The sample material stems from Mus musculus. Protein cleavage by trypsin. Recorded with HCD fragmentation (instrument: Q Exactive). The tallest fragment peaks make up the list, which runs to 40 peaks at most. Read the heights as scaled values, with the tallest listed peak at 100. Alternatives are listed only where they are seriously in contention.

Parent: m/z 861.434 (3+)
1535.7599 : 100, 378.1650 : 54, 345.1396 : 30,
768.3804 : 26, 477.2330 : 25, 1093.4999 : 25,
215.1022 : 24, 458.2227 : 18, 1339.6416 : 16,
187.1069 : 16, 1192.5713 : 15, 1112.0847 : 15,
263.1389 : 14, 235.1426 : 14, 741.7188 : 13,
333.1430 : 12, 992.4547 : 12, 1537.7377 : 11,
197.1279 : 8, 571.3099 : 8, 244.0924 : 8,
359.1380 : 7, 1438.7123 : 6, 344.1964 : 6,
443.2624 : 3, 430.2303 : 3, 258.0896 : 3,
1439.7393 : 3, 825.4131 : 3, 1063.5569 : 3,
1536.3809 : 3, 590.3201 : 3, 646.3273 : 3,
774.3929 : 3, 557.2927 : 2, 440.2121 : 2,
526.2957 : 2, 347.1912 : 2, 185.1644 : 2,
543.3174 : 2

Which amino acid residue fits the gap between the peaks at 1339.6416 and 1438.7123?
Gap of 99.0707 observed, consistent with residue mass 99.0684 for valine (V).

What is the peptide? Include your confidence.
DVYVITDQIPVFVTMSQK(gg)NDR 99%

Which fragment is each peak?
y4+ 646.33, y7+ 992.45, y8+ 1093.50, y9+ 1192.57, y10+ 1339.64, y11+ 1438.71, y12+ 1535.76, y12++ 768.38, b2+ 215.10, b3+ 378.17, b4+ 477.23, b5+ 590.32, a2+ 187.11, internal-PV 197.13, internal-VY-CO 235.14, internal-DQ 244.09, internal-VY 263.14, internal-PVF 344.20, internal-TDQ 345.14, internal-PVFV 443.26, internal-ITDQ 458.22

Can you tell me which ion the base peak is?
m/z 1535.7599: y12+, the last 12 residues (PVFVTMSQKNDR), charge 1+.

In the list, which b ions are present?
b2, b3, b4 and b5.

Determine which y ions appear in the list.
y4, y7, y8, y9, y10, y11 and y12.

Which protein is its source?
Transmembrane glycoprotein NMB (Gpnmb, Q99P91), residues 228 to 248.